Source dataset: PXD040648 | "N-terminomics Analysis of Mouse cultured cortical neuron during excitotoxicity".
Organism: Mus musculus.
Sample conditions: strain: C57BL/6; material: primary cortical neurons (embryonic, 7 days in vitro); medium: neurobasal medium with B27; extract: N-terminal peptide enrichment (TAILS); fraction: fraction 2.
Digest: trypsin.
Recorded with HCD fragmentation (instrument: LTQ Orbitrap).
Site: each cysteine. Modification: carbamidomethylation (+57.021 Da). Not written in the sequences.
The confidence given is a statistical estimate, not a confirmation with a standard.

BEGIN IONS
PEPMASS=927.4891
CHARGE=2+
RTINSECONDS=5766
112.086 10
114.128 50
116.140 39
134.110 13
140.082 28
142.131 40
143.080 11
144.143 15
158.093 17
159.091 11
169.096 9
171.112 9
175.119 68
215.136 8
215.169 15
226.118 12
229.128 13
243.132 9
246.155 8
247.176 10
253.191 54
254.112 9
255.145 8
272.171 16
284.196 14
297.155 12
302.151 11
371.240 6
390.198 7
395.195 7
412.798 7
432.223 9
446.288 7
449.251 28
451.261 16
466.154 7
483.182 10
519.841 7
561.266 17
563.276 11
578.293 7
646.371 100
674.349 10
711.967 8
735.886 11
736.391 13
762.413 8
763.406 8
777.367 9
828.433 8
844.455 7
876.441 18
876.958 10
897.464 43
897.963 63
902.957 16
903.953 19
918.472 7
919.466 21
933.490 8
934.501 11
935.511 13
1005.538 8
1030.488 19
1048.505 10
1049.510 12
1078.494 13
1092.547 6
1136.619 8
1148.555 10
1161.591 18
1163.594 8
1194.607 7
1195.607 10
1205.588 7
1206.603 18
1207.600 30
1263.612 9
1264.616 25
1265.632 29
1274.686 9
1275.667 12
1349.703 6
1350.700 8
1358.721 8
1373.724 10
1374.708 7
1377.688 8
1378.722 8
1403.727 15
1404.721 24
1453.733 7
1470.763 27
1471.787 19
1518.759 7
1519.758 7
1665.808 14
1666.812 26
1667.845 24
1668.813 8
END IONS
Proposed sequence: (+32.06)-RFDEILEASDGIMVAR [good]
Precursor mass error: -1.0 ppm; Intensity explained: 31%; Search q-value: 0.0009; Neutral mass: 1852.964 Da
What each peak is: 175.119 (y_1), 246.155 (y_2), 646.371 (y_6), 919.466 (y_9), 1048.505 (y_10), 1161.591 (y_11), 1274.686 (y_12), 1403.727 (y_13), 1518.759 (y_14), 1665.808 (y_15), 451.261 (b_3), 935.511 (b_7), 1265.632 (b_11), 1378.722 (b_12), 158.093 (y_1-NH3), 229.128 (y_2-NH3), 1030.488 (y_10-H2O), 563.276 (b_4-NH3), 918.472 (p-H2O(2+)), 302.151 (internal GIM), 112.086 (imm. R-NH3), 1049.510 (y_10 iso1), 1404.721 (y_13 iso1), 1519.758 (y_14 iso1), 1666.812 (y_15 iso1)